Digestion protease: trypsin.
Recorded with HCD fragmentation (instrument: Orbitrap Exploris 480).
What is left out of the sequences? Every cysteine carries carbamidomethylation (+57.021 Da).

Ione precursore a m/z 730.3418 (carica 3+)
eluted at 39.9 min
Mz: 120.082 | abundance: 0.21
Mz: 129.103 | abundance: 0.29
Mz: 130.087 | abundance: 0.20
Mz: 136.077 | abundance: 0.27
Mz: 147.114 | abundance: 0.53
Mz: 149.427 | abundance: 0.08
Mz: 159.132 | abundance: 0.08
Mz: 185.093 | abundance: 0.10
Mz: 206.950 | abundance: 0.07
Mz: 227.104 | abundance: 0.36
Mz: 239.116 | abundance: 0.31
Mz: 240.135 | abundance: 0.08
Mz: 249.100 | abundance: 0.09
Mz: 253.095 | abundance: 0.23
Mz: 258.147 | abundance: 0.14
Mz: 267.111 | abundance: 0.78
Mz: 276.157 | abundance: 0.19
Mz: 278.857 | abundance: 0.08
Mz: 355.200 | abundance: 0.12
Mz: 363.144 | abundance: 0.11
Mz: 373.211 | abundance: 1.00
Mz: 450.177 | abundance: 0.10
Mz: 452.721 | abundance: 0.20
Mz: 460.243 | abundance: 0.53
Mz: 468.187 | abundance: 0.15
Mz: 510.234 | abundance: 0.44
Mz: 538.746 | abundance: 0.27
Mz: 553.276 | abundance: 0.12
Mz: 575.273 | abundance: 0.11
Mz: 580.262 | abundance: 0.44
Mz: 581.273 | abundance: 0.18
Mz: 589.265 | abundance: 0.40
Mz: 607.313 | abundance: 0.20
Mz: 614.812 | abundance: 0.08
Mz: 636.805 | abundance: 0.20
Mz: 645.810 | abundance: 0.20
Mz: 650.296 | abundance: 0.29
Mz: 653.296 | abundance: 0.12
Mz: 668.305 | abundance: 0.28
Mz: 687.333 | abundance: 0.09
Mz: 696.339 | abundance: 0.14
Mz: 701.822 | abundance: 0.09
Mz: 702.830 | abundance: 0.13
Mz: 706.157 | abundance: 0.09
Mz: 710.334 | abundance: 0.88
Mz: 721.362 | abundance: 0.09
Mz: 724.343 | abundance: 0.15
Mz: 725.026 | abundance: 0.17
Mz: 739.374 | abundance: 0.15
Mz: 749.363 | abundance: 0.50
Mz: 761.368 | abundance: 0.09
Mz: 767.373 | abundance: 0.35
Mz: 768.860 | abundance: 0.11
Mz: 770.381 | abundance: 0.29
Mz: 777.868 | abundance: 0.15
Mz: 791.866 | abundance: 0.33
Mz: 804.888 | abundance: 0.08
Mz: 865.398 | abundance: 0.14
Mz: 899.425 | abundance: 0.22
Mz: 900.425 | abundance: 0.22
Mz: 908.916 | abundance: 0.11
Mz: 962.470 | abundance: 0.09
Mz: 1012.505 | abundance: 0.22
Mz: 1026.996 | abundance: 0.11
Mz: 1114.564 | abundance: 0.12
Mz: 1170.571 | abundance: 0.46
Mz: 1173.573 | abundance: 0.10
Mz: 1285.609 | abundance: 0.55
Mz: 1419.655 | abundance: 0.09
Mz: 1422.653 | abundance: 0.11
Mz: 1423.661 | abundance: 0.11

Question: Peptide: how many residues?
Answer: 19 amino acid residues.

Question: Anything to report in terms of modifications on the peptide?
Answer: No modification to report.

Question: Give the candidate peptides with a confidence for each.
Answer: HENSLSVHDGTLEYFSPEK
Reliability: almost certain

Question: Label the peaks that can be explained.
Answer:
- imm. F, 120.08
- y1-H2O+, 129.10
- y1-NH3+, 130.09
- imm. Y, 136.08
- y1+, 147.11
- internal SP, 185.09
- internal PE, 227.10
- a2+, 239.12
- b2-H2O+, 249.10
- internal HD, 253.10
- y2-H2O+, 258.15
- b2+, 267.11
- y2+, 276.16
- y3-H2O+, 355.20
- b3-H2O+, 363.14
- y3+, 373.21
- b4-H2O+, 450.18
- b8++, 452.72
- y4+, 460.24
- b4+, 468.19
- b9++, 510.23
- b10++, 538.75
- a5+, 553.28
- b11-H2O++, 580.26
- b5+, 581.27
- b11++, 589.27
- y5+, 607.31
- b12-H2O++, 636.81
- b12++, 645.81
- b6-H2O+, 650.30
- b6+, 668.31
- b13-NH3++, 701.82
- y12-H2O++, 702.83
- b13++, 710.33
- precursor-H2O+++, 724.34
- a7+, 739.37
- b7-H2O+, 749.36
- y13++, 761.37
- b7+, 767.37
- y6+, 770.38
- b14++, 791.87
- y14++, 804.89
- b15++, 865.40
- y7+, 899.43
- y7+ iso1, 900.43
- b16++, 908.92
- y8+, 1012.51
- y10+, 1170.57
- y11+, 1285.61
- b13+, 1419.66
- y12+, 1422.65
- y12+ iso1, 1423.66